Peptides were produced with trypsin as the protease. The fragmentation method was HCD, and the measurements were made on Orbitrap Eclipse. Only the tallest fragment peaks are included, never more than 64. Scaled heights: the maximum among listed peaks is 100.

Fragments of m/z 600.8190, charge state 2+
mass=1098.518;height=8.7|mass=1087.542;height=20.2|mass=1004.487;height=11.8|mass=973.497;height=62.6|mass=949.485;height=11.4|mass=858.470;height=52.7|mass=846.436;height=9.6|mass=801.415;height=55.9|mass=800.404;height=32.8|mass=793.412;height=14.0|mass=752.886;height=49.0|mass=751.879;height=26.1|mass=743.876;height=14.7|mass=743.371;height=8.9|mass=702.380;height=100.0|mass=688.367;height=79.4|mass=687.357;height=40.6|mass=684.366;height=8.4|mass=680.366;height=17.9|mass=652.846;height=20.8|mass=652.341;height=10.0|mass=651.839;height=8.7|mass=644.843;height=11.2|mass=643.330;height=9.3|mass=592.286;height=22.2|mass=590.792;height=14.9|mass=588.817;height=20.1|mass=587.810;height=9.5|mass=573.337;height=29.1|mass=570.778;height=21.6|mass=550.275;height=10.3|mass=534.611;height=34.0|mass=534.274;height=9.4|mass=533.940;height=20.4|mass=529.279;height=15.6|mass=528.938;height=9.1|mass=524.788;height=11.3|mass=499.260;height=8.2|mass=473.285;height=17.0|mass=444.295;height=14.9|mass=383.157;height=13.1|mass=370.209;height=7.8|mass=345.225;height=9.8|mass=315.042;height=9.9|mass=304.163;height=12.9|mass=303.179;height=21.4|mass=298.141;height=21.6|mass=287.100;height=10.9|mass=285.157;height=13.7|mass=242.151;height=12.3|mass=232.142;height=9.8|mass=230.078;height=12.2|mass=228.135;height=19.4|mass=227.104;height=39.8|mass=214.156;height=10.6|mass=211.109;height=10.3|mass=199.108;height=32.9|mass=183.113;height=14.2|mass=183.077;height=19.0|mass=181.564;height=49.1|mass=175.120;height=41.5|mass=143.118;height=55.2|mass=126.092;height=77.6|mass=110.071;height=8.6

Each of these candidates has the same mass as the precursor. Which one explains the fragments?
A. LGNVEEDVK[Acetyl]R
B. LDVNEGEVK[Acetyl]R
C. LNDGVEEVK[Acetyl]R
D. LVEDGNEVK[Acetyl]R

Option C.

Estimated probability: 99%
Peaks accounted for: 702.38 is y5, 126.09 is imm K(ac)-17, 973.50 is y8, 143.12 is imm K(ac), 858.47 is y7, 175.12 is y1, 573.34 is y4, 1087.54 is y9, 228.14 is b2, 444.30 is y3, 383.16 is b4-17, 287.10 is int NDG, 211.11 is b2-17, 345.23 is y2, 684.37 is y5-18